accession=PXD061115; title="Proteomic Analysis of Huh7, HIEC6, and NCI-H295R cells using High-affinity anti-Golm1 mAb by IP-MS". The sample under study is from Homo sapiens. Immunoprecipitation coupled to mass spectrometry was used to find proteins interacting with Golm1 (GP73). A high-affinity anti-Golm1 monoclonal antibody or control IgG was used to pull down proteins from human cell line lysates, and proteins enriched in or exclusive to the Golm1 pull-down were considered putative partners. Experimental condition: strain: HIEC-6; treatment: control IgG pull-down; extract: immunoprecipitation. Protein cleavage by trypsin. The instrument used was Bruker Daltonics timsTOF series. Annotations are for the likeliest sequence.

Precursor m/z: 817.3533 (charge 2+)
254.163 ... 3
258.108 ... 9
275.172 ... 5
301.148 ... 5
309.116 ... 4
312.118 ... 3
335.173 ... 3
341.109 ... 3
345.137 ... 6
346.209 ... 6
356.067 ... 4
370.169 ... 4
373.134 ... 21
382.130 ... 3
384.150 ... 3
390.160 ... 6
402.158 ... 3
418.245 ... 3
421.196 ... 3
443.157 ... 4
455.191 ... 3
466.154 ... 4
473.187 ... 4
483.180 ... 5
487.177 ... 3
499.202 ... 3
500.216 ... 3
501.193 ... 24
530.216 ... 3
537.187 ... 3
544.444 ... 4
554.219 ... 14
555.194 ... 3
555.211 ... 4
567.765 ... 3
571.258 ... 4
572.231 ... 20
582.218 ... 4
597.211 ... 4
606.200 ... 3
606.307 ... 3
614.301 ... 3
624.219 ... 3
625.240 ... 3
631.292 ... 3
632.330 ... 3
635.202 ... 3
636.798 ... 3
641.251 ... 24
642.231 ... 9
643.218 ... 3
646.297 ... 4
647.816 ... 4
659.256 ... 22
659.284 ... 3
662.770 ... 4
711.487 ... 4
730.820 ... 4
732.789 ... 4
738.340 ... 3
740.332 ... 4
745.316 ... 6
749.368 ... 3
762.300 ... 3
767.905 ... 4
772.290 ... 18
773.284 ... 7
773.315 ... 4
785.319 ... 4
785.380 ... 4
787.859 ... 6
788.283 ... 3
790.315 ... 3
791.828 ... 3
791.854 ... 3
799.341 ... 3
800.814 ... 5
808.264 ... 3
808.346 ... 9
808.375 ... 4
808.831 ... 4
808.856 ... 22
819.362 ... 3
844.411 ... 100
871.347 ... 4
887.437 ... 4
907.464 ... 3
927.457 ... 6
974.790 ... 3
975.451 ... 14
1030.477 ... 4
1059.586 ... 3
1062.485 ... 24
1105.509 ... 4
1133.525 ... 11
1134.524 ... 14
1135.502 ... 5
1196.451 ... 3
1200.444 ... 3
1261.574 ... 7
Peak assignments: 258.108 is b2; 275.172 is y2; 345.137 is a3; 346.209 is y3; 373.134 is b3; 402.158 is DQAS internal; 483.180 is b4-H2O; 501.193 is b4; 554.219 is b5-H2O; 555.211 is b5-NH3; 572.231 is b5; 631.292 is y12++; 632.330 is y6; 641.251 is b6-H2O; 642.231 is b6-NH3; 659.256 is b6; 730.820 is y14-NH3++; 772.290 is b7-H2O; 773.284 is b7-NH3; 790.315 is b7; 808.346 is prec-H2O++; 808.856 is prec-NH3++; 844.411 is y8; 975.451 is y9; 1062.485 is y10; 1133.525 is y11; 1134.524 is y11 iso1; 1200.444 is b11-NH3; 1261.574 is y12
Interpretation: [Acetyl]-NTDQASMPDNTAAQK
Estimated probability: 80%
Observed mass: 1632.692 Da